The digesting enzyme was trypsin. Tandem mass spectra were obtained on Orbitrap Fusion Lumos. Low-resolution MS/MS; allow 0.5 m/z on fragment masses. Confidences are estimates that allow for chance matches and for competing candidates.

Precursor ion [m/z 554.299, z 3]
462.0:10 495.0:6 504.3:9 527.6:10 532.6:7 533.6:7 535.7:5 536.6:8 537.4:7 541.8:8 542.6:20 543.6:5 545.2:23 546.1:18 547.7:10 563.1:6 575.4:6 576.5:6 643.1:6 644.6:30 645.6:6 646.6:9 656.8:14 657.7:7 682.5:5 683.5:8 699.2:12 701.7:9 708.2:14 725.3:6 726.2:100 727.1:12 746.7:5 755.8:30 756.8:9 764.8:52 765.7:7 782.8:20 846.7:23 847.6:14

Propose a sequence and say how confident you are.
PLYYAASVIHNAVSR
Confidence in the match: 98%
Other contenders: n/a

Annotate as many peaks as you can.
{"y6+": 683.5, "y10++": 527.6, "y12++": 644.6, "y13++": 726.2, "y14++": 782.8}

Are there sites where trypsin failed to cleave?
No site was missed.

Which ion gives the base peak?
The peak at m/z 726.2 is y13++: the last 13 residues (YYAASVIHNAVSR), charge 2+.